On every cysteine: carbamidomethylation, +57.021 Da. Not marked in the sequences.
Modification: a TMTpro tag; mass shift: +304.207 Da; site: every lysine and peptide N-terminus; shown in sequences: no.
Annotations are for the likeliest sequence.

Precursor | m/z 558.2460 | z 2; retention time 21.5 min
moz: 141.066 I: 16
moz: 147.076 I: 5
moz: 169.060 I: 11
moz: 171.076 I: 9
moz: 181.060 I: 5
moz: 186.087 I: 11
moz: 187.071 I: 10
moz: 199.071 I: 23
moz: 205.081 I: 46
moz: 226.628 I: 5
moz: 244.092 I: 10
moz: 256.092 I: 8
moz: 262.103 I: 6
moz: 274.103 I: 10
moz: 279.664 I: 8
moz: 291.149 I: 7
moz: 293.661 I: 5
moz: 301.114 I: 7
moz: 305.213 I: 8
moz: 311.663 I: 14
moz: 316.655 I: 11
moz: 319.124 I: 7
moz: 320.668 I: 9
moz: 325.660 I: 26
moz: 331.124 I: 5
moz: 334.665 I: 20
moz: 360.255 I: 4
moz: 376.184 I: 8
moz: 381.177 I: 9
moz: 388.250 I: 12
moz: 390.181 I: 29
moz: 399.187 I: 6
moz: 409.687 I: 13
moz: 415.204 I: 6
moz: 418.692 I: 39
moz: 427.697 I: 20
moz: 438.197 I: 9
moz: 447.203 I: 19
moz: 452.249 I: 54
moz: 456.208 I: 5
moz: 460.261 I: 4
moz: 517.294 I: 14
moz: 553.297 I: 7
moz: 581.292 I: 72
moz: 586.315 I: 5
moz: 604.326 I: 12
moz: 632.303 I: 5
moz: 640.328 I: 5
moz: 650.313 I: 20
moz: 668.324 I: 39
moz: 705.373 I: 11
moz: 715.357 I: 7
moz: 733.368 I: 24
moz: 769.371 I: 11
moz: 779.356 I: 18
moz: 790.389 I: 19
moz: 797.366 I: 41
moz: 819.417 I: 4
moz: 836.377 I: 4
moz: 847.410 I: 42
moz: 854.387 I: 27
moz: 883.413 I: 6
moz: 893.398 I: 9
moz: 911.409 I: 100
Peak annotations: 205.081 (y2 +AD) | 262.103 (y3 +G) | 319.124 (y4 +G) | 452.249 (b1 +M[Oxidation]) | 581.292 (b2 +E) | 668.324 (b3 +S) | 797.366 (b4 +E) | 854.387 (b5 +G) | 911.409 (b6 +G) | 187.071 (y2-H2O) | 244.092 (y3-H2O) | 301.114 (y4-H2O) | 517.294 (b2-CH4SO) | 604.326 (b3-CH4SO) | 650.313 (b3-H2O) | 733.368 (b4-CH4SO) | 779.356 (b4-H2O) | 790.389 (b5-CH4SO) | 836.377 (b5-H2O) | 847.410 (b6-CH4SO) | 893.398 (b6-H2O) | 553.297 (a2) | 640.328 (a3) | 769.371 (a4) | 883.413 (a6) | 186.087 (int(GGA)) | 256.092 (int(SEG-H2O)) | 274.103 (int(SEG)) | 331.124 (int(SEGG)) | 305.213 (cleaved tag)
Putative peptide: M[Oxidation]ESEGGAD, 0.99
Modified residues: oxidation on M1; Chemical formula: C37[13C]7H71N9[15N]2O20S; Calculated monoisotopic mass: 1114.4773 Da; Precursor error: +0.1 ppm; Share of listed intensity explained: 63%; Bonds covered: 6 of 7; Peptide ends: one end was not made by the enzyme; Residues whose order the peaks leave open: A7-D8

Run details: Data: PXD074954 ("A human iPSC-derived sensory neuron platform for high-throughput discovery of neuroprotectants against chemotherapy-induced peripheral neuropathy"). Species: Homo sapiens. Conditions of this sample: run type: fraction series; extract: Fe-NTA phosphopeptide enrichment; fraction: 5. Proteins were subjected to digestion with trypsin. Data were collected with HCD fragmentation on Orbitrap Ascend.